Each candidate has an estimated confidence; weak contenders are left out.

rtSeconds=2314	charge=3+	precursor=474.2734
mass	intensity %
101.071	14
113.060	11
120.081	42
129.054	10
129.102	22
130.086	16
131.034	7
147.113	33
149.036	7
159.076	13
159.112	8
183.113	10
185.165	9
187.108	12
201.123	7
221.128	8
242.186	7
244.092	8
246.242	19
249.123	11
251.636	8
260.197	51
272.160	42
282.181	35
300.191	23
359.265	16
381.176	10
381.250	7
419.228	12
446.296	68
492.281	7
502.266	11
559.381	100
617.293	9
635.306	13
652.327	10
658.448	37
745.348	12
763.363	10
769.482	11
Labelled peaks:
imm(Q) 101.071
imm(F) 120.081
y1-H2O+ 129.102
y1-NH3+ 130.086
y1+ 147.113
b2+ 159.076
SV-CO internal 159.112
LS-H2O internal 183.113
SV internal 187.108
LS internal 201.123
FT-CO internal 221.128
y2-H2O+ 242.186
DQ internal 244.092
FT internal 249.123
y2+ 260.197
b3+ 272.160
VLS-H2O internal 282.181
VLS internal 300.191
y3+ 359.265
b4+ 419.228
y4+ 446.296
b5-H2O+ 502.266
y5+ 559.381
b6-H2O+ 617.293
b6+ 635.306
y6+ 658.448
b7-H2O+ 745.348
b7+ 763.363
y7-NH3+ 769.482
Proposed peptide: TGIFTDQVLSVLK (0.99)
Calculated mass: 1419.7973 Da; Precursor mass error: +0.7 ppm; Precursor neutral mass: 1419.798 Da

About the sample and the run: Species of origin: Homo sapiens. Sample conditions: material: high density lipoprotein (HDL) particles; clinical group: chronic heart failure, NYHA class IIIb; fraction: SCX salt step 500 mM; method: 2D SCX/RP LC-MS/MS, Q Exactive. Method used for fragmentation: HCD.